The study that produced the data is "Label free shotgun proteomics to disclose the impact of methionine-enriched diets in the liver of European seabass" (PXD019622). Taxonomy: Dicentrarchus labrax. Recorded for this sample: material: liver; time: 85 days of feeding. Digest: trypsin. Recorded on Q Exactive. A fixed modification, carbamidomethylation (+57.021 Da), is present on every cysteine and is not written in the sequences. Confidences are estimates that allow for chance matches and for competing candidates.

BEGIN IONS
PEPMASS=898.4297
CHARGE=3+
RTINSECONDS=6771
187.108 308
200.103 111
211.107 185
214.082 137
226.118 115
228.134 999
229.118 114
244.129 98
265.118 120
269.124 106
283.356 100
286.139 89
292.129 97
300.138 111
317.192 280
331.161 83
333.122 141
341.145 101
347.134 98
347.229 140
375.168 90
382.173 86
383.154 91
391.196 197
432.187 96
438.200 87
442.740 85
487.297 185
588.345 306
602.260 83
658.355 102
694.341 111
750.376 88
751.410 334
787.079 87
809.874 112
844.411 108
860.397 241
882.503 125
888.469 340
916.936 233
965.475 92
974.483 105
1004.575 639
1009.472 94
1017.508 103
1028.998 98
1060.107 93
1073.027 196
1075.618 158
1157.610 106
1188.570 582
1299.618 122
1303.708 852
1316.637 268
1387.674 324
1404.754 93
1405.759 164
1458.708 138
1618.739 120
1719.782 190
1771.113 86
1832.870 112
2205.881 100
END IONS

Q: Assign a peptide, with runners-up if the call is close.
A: SVGSSMAQLLTCAAQGNEHYTGIAAR
Probability correct: 0.99

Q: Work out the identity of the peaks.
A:
y3	317.192
y5	487.297
y6	588.345
y7	751.410
y8	888.469
y9	1017.508
y11	1188.570
y12	1316.637
y13	1387.674
y13++	694.341
y14	1458.708
y15	1618.739
y15++	809.874
y16	1719.782
y16++	860.397
y17	1832.870
y17++	916.936
y20++	1073.027
b2	187.108
b3	244.129
b4	331.161
y12-NH3	1299.618
y19-NH3++	1028.998
b3-H2O	226.118
b7-H2O	602.260
internal AQ	200.103
internal YT	265.118
internal TCA	333.122
internal LTC	375.168
Likely interfering peptide: VQYTPMAPGNYLISIK, 2+, precursor 897.98. Ions: b2 228.134, y3 347.229, b3 391.196, y9 1004.575, y10 1075.618, y12 1303.708, y13 1404.754